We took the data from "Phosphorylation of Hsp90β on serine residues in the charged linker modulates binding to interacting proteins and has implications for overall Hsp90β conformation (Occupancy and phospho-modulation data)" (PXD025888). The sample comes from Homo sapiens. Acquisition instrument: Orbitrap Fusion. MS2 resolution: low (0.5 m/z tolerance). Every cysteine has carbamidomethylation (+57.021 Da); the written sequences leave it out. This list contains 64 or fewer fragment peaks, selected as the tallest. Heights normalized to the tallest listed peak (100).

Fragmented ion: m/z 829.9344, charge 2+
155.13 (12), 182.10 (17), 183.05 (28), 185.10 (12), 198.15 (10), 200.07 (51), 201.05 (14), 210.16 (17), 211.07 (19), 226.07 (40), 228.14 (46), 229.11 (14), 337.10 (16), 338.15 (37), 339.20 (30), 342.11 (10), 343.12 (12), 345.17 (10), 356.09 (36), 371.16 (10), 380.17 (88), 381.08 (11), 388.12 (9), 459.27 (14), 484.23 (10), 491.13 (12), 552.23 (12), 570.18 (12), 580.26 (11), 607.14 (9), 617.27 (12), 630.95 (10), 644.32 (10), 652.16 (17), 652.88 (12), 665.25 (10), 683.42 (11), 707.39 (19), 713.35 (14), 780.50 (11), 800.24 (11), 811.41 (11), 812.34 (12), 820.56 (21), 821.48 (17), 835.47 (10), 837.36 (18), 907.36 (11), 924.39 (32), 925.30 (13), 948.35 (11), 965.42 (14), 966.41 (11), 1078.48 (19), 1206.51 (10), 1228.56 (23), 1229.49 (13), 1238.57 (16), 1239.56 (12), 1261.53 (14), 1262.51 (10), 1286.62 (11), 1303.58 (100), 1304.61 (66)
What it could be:
1) QVQPQLQQEAEPQK(+8.01): 99%
Mods: a heavy SILAC label on K14
Molecular formula: C64[13C]6H115N19[15N]2O25
Matched intensity: 48%
Protein match: Cip1-interacting zinc finger protein (CIZ1, Q9ULV3)
Position in protein: 360-373
Protein's organism: Homo sapiens
Stretches of unproven order: Q1-V2, Q8-E9, A10-E11, P12-Q13
Peak annotations:
y1 155.13
y3 380.17
y5 580.26
y7 837.36
y8 965.42
y9 1078.48
y10 1206.51
y11 1303.58
b2 228.14
b3 356.09
y8-NH3 948.35
y11-NH3 1286.62
b2-H2O 210.16
b2-NH3 211.07
b3-H2O 338.15
b11-H2O 1261.53
a2 200.07
y3+i 381.08
y8+i 966.41
y11+i 1304.61